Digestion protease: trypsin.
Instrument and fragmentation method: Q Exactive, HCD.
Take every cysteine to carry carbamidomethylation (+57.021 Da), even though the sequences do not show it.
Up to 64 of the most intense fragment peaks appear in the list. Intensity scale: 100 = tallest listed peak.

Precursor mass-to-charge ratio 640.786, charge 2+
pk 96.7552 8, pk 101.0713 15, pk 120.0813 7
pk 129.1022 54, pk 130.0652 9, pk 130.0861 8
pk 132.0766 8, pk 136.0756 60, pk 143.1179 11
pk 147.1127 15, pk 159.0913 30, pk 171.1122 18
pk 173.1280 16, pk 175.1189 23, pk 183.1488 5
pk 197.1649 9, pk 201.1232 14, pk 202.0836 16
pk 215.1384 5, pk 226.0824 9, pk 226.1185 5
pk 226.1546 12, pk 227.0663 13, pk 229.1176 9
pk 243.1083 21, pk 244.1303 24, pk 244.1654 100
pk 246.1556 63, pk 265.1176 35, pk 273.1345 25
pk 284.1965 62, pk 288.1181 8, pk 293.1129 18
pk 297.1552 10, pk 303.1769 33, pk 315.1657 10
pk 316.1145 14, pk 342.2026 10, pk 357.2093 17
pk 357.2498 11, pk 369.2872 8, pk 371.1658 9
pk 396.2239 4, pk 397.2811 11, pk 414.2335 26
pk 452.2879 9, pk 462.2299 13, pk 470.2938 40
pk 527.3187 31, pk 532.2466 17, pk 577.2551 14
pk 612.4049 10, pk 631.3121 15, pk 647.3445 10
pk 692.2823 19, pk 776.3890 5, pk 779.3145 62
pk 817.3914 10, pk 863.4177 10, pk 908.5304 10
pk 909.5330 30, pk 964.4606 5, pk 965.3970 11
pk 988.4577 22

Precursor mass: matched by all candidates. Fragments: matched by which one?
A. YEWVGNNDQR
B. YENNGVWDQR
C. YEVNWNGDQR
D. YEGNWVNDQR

Choice D, YEGNWVNDQR.

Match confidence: fairly confident, 95%
Peak assignments: 175.12 [y1 +R], 303.18 [y2 +Q], 532.25 [y4 +ND], 631.31 [y5 +V], 817.39 [y6 +W], 988.46 [y8 +GN], 293.11 [b2 +YE], 265.12 [a2], 101.07 [immonium Q], 136.08 [immonium Y], 159.09 [immonium W]
Probable second peptide in the scan: LSNWSDDTDAR (2+), giving 201.12 [b2], 246.16 [y2], 315.17 [b3], 462.23 [y4], 577.26 [y5], 692.28 [y6], 779.31 [y7], 965.40 [y8]